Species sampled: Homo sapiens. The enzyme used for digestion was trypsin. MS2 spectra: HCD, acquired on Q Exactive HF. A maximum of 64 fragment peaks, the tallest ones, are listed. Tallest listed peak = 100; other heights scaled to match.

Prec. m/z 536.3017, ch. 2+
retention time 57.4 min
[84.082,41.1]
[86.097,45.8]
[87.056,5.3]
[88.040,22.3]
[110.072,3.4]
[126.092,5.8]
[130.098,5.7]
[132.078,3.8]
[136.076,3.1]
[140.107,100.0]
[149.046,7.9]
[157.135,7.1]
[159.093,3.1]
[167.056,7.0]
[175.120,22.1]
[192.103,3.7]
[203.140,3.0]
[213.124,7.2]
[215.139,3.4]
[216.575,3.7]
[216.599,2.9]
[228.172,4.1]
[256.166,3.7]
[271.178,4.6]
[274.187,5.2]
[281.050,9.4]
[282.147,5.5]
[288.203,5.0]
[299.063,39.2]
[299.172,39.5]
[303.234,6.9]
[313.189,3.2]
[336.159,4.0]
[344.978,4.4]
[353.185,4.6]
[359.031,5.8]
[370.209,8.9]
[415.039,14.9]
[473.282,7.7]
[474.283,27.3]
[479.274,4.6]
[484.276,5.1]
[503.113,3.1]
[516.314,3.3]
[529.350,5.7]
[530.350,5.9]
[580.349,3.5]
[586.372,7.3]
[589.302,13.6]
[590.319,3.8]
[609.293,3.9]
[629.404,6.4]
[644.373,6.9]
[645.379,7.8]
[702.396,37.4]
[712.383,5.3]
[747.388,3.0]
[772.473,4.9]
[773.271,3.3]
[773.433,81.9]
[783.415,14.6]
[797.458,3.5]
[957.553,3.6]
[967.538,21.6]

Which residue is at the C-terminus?
R (arginine).

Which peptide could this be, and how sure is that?
NK(+56.03)ALDWLR, probability 90%

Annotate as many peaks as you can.
y6 at 773.43; L/I immonium at 86.10; b2 at 299.17; y5 at 702.40; y3 at 474.28; D immonium at 88.04; y1 at 175.12; b3 at 370.21; b2-NH3 at 282.15; a1 at 87.06; K(+56.03)ALD internal at 484.28; y2 at 288.20; y7^2 at 479.27; a2 at 271.18; b3-NH3 at 353.19; K(+56.03)A-CO internal at 228.17; K(+56.03)A internal at 256.17; y7 at 957.55; W immonium at 159.09